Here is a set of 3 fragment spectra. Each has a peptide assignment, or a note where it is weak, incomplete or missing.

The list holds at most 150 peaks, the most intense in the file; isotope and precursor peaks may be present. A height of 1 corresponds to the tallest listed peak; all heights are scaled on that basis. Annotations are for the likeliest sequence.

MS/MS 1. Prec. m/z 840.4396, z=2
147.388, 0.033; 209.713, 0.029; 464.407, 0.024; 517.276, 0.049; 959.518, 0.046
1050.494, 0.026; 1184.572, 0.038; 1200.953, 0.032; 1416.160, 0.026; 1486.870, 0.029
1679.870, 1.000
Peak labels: 517.276 = y5, 959.518 = y9, 1679.870 = precursor
Top hit: LDQNHLETVIPSTGR
Est. probability: 60%

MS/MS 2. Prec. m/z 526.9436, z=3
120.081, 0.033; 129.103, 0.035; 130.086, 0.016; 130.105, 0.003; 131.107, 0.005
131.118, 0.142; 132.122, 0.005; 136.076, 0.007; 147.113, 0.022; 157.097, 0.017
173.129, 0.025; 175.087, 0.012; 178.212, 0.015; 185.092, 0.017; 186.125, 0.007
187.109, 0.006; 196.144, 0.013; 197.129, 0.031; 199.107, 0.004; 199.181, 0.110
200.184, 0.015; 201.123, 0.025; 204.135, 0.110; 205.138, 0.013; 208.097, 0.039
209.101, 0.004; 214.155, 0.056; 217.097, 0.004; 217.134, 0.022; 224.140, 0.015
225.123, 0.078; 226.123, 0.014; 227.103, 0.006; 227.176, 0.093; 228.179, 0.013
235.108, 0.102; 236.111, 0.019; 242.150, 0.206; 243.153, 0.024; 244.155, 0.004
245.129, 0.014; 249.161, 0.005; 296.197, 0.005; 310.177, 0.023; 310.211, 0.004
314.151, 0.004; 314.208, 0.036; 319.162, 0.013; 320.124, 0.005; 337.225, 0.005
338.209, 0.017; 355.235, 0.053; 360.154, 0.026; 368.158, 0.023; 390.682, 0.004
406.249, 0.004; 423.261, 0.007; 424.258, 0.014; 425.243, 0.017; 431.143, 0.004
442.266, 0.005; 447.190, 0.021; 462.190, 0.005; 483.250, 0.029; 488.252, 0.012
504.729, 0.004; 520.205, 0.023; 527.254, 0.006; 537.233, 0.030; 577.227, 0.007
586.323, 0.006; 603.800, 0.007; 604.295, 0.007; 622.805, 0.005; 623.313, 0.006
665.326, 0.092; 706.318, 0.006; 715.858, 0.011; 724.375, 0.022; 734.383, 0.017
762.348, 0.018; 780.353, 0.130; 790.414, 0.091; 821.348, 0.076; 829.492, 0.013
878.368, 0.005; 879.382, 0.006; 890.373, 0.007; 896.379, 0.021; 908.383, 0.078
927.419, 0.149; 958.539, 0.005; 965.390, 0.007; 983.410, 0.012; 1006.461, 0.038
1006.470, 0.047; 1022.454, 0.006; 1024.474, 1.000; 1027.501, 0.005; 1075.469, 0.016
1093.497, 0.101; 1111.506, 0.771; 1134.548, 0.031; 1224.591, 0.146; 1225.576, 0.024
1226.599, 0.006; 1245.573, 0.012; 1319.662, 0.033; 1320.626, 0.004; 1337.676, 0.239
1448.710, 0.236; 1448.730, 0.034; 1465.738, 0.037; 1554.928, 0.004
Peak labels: 147.113 = y1 +K, 204.135 = y2 +G, 1111.506 = y10, 1224.591 = y11 +L, 1465.738 = y13 +IQ, 227.176 = b2 +II, 355.235 = b3 +Q, 129.103 = y1-H2O, 130.086 = y1-NH3, 186.125 = y2-H2O, 187.109 = y2-NH3, 1093.497 = y10-H2O, 603.800 = y11-H2O²⁺, 1448.710 = y13-NH3, 337.225 = b3-H2O, 338.209 = b3-NH3, 199.181 = a2, 120.081 = imm(F), 130.105 = y1-H2O iso1, 200.184 = a2 iso1, 205.138 = y2 iso1, 228.179 = b2 iso1
Top hit: IIQLGLTFMDENGK
Est. probability: 90%
Theoretical neutral mass: 1577.8123 Da

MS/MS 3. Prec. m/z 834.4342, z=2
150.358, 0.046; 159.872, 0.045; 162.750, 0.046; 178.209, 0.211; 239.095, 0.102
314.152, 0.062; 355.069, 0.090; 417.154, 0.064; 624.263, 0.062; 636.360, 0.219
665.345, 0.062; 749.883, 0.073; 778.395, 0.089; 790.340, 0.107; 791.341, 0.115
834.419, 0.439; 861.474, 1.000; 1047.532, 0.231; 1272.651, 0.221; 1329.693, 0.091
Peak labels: 636.360 = y6, 861.474 = y9 +PGA, 1047.532 = y11 +GE, 1272.651 = y13 +PQ, 665.345 = y14²⁺ +G
Top hit: IGPAGPQGEPGAPGIHGR
Est. probability: 90%
Theoretical neutral mass: 1666.8540 Da

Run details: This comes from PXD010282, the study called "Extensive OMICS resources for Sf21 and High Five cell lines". Species in the dataset: Spodoptera frugiperda and Trichoplusia ni. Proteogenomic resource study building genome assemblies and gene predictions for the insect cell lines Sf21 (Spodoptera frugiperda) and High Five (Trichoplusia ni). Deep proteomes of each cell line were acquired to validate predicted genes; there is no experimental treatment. Proteolysis: trypsin. Peaks come from MaxQuant's processed lists, in which most multiply charged fragments are given as 1+.